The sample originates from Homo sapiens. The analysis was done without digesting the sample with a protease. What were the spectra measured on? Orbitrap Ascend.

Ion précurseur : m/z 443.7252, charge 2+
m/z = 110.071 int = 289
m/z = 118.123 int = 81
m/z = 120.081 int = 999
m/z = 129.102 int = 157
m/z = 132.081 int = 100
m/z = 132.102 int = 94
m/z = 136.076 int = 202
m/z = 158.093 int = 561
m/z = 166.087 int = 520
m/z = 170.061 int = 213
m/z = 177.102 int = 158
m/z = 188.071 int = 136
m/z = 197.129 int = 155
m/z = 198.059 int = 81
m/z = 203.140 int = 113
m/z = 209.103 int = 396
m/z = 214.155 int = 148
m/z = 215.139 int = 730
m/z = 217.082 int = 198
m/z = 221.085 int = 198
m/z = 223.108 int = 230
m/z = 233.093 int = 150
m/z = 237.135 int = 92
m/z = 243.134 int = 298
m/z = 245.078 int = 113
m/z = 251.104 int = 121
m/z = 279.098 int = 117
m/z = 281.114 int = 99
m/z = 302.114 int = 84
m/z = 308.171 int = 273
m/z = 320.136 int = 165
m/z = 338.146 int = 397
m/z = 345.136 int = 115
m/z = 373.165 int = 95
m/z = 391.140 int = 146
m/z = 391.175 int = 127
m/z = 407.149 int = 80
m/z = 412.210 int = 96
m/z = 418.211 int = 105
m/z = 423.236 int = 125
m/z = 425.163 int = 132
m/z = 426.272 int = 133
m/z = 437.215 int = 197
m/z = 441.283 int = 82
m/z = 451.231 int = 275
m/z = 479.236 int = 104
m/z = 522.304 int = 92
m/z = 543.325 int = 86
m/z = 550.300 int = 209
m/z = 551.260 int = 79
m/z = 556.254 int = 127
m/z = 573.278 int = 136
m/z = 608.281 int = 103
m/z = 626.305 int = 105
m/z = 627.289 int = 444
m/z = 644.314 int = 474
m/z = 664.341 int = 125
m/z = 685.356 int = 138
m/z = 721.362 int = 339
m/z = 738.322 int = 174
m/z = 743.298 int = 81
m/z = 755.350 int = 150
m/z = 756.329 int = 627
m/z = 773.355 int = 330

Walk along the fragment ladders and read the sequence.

Given a precursor m/z of 443.7252 and a charge of 2+, the neutral mass equals 885.436 Da.

y ladder as read from the C-terminus, with water plus a proton (19.018) as the base:
y1 166.087: +147.069 = F
y2 223.108: +57.021 = G
y ion 573.278: +350.170 = a gap of unknown composition
y ion 644.314: +71.036 = A
y ion 773.355: +129.041 = E
From the last y ion to the whole peptide (MH+): 113.09 = L/I

b series read N-terminus first; origin at a proton (1.007):
b2 243.134: +242.127 = a gap that fits E + L/I, or K + N (order open)
b4 451.231: +208.097 = a gap that fits A + H (order open)
b5 550.300: +99.069 = V
b6 664.341: +114.041 = N
b7 721.362: +57.021 = G
Taking water and the last b ion from MH+ leaves 147.07 = F

Joining the ladders at b 451.231 and y 573.278: 137.06 = H

LEAHVNGF matches; calculated mass 885.434 Da. The masses do not tell L from I, so that choice is not read from the ladders.

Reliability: 0.99
Assignments: 110.071 (imm(H)), 120.081 (imm(F)), 166.087 (y1), 209.103 (internal-AH), 215.139 (a2), 223.108 (y2), 237.135 (internal-HV), 243.134 (b2), 308.171 (internal-AHV), 320.136 (internal-EAH-H2O), 338.146 (internal-EAH), 418.211 (y4-H2O), 423.236 (a4), 437.215 (internal-EAHV), 451.231 (b4), 522.304 (a5), 550.300 (b5), 556.254 (y5-NH3), 573.278 (y5), 627.289 (y6-NH3), 644.314 (y6), 664.341 (b6), 721.362 (b7), 755.350 (y7-H2O), 756.329 (y7-NH3), 773.355 (y7)